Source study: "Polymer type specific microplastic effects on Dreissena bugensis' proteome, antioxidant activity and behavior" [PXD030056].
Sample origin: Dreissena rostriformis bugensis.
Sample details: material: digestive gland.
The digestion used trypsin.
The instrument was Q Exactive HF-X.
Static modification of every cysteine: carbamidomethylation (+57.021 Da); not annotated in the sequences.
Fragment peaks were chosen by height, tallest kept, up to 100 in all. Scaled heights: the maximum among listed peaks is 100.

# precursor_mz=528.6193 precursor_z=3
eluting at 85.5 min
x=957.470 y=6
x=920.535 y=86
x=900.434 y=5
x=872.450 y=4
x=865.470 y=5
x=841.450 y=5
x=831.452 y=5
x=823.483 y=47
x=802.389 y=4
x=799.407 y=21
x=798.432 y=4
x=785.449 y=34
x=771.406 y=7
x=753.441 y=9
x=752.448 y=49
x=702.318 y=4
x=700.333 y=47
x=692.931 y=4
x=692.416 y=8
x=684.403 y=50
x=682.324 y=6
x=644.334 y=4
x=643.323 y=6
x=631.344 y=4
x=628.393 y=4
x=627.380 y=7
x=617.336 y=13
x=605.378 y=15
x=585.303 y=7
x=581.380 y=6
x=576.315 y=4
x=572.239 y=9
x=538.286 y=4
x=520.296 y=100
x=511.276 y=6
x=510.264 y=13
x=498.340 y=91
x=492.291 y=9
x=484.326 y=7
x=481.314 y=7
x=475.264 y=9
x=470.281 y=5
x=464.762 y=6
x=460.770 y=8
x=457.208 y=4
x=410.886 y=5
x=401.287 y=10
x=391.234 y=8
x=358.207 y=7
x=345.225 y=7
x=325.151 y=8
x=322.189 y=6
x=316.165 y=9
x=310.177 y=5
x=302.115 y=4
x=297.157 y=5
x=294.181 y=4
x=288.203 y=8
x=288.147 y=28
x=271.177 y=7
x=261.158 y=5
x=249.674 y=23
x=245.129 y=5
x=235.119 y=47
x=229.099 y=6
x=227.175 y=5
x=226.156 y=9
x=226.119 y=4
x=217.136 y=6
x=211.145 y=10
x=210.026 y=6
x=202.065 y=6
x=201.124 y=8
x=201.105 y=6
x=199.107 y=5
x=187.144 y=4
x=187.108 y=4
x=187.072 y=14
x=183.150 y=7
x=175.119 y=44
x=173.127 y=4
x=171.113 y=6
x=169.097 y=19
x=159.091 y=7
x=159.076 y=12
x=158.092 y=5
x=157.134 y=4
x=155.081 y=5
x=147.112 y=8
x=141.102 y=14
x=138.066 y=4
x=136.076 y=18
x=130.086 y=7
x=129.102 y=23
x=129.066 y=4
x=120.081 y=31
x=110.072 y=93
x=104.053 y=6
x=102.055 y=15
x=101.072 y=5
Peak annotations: imm E 102.06, imm M 104.05, y1-NH3+ 158.09, y1+ 175.12, b2+ 226.16, y4++ 249.67, y2-NH3+ 271.18, y2+ 288.20, y3+ 401.29, PMID internal 457.21, b4+ 470.28, y4-NH3+ 481.31, y4+ 498.34, PMIDD internal 572.24, b5+ 585.30, y5+ 627.38, b6-H2O+ 682.32, y6+ 684.40, b6+ 700.33, a7+ 771.41, y7+ 785.45, b7+ 799.41, a8+ 872.45, b8+ 900.43, b9+ 957.47
Match: KPMIDDVTGEPLIR - very high
Error: -1.8 ppm; Matched intensity: 31%; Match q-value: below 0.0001; Observed mass: 1582.836 Da
Probable second peptide in the scan: HPAFIFGIR/2 at m/z 529.30, with b2+ 235.12, y3+ 345.23, y4+ 492.29, y5+ 605.38, y6+ 752.45, y7+ 823.48, y8+ 920.54